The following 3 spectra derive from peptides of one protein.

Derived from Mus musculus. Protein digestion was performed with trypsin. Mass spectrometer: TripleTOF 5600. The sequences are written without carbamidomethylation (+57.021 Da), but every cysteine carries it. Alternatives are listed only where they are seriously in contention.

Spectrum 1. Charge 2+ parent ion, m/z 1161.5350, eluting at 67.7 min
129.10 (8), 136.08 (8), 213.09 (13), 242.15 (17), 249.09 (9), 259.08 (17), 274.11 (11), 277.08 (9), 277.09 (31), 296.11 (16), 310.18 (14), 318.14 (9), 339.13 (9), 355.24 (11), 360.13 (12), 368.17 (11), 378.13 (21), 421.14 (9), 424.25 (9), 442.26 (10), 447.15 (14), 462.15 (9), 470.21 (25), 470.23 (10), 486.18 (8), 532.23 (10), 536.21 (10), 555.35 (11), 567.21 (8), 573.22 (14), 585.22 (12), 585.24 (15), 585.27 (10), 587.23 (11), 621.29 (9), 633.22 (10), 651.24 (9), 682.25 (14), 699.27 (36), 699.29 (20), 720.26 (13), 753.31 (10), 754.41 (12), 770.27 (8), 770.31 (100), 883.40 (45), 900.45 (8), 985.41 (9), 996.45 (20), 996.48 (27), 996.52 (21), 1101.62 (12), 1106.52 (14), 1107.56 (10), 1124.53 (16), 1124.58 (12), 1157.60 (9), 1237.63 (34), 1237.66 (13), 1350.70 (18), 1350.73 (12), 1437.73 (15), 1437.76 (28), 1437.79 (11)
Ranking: {"M[Oxidation]ETSGESFSLLQLIANDCYK": 0.99}
Peak labels: immonium Y at 136.08 | b2-CH4SO at 213.09 | int LQ at 242.15 | a2 at 249.09 | b2-H2O at 259.08 | b2 at 277.09 | y2 at 310.18 | int LLQ at 355.24 | b3 at 378.13 | int SLLQ at 442.26 | b4-H2O at 447.15 | y3 at 470.21 | y4 at 585.24 | b6-CH4SO at 587.23 | b6-H2O at 633.22 | b6 at 651.24 | y5-NH3 at 682.25 | y5 at 699.27 | b7-H2O at 720.26 | y6 at 770.31 | y7 at 883.40 | y8 at 996.48 | y9-H2O at 1106.52 | y9 at 1124.53 | y10 at 1237.63 | y11 at 1350.70 | y12 at 1437.73

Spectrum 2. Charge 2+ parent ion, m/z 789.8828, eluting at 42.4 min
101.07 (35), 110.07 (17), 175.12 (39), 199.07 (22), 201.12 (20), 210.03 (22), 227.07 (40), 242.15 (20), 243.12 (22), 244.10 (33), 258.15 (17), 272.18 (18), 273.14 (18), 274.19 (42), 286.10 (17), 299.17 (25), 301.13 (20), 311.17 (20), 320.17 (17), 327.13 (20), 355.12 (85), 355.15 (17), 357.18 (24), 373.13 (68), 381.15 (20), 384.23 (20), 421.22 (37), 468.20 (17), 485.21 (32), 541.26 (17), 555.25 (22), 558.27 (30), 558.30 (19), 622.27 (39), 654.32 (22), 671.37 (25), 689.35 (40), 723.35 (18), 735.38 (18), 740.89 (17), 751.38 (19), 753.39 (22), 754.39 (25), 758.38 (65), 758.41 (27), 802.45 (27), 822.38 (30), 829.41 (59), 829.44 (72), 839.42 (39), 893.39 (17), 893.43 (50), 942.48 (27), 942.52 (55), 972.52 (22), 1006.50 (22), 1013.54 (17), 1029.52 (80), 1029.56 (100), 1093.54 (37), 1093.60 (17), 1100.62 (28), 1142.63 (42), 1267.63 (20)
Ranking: {"EDQLSLASIHYM[Oxidation]R": 0.99}
Peak labels: immonium H at 110.07 | y1 at 175.12 | b2-H2O at 227.07 | b3-H2O at 355.12 | int DQL at 357.18 | b3 at 373.13 | b4-H2O at 468.20 | y3 at 485.21 | b5-H2O at 555.25 | y4 at 622.27 | y6 at 822.38 | y7 at 893.43 | y8 at 1006.50 | y9 at 1093.54 | y10-CH4SO at 1142.63

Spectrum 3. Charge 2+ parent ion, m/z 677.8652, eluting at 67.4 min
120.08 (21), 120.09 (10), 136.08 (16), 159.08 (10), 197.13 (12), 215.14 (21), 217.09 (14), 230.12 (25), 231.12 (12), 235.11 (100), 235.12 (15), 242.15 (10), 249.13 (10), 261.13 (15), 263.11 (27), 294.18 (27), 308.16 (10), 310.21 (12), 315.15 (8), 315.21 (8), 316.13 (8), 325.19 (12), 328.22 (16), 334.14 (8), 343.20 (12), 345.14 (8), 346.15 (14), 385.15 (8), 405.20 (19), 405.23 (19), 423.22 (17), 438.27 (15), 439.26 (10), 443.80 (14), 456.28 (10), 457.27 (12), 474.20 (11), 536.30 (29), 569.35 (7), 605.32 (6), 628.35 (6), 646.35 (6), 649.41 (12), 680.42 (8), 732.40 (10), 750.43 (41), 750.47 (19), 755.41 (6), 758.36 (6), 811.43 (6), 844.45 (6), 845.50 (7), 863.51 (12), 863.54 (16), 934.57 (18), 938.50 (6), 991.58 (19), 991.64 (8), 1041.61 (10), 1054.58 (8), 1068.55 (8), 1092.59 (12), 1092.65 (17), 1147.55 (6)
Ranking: {"DFTGAITLLEFK": 0.99}
Peak labels: immonium F at 120.08 | a2 at 235.11 | int GAI at 242.15 | b2 at 263.11 | y2 at 294.18 | b3-H2O at 346.15 | y3 at 423.22 | b5-H2O at 474.20 | y4 at 536.30 | y6 at 750.43 | y7-H2O at 845.50 | y7 at 863.51 | y8 at 934.57 | y9 at 991.58

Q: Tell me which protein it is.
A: Intraflagellar transport protein 56 (Ift56, Q8BS45).

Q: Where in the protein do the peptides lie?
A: DFTGAITLLEFK (38-49), EDQLSLASIHYMR (152-164), METSGESFSLLQLIANDCYK (454-473).

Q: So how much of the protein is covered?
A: Residues covered: 45; residues in the protein: 554; coverage: 8%.